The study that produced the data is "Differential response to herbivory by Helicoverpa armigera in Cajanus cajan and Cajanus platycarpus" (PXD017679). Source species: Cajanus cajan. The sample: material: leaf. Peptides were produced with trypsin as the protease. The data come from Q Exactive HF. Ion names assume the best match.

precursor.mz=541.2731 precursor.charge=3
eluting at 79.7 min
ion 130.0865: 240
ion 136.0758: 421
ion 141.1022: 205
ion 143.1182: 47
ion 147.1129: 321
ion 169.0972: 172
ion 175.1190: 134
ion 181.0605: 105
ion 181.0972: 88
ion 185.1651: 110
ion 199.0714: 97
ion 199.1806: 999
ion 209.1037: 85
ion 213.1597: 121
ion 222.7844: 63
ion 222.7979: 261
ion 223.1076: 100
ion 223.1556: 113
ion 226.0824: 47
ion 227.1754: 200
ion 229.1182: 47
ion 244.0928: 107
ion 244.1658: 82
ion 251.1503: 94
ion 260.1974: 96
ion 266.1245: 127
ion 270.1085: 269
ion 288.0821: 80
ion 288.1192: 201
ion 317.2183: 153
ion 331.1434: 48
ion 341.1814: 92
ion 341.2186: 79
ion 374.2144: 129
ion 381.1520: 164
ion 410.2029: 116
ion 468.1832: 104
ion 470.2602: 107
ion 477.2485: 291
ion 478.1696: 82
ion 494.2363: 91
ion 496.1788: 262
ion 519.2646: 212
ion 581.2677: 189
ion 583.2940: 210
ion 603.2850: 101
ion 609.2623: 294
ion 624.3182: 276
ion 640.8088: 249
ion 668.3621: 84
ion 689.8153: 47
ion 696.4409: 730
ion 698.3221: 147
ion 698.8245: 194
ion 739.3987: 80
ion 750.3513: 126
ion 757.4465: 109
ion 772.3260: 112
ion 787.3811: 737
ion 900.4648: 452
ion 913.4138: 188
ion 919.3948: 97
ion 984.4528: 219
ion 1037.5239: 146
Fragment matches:
147.1129,y1 +K
260.1974,y2 +L
317.2183,y3 +G
477.2485,y4 +C(cam)
624.3182,y5 +F
787.3811,y6 +Y
900.4648,y7 +I
1037.5239,y8 +H
519.2646,y8(2+)
583.2940,y10(2+) +GA
640.8088,y11(2+) +N(deam)
698.3221,y12(2+) +D
227.1754,b2 +LL
130.0865,y1-NH3
689.8153,y12-NH3(2+)
199.1806,a2
209.1037,internal AH
223.1556,internal HI-CO
229.1182,internal LD
244.0928,internal N(deam)GA
251.1503,internal HI
266.1245,internal GAH
288.0821,internal DN(deam)G
331.1434,internal C(cam)GL
381.1520,internal N(deam)GAH
136.0758,immonium Y
698.8245,y12(2+) iso1
What it could be:
1. LLDN(deam)GAHIYFC(cam)GLK, almost certain, 99%
Mods: deamidation on N4 and carbamidomethylation on C11
Theoretical neutral mass: 1620.7970 Da
Cleavages seen: 11 of 13
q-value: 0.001
From protein: Ferredoxin--NADP reductase, chloroplastic (KK1_017031, A0A151T642)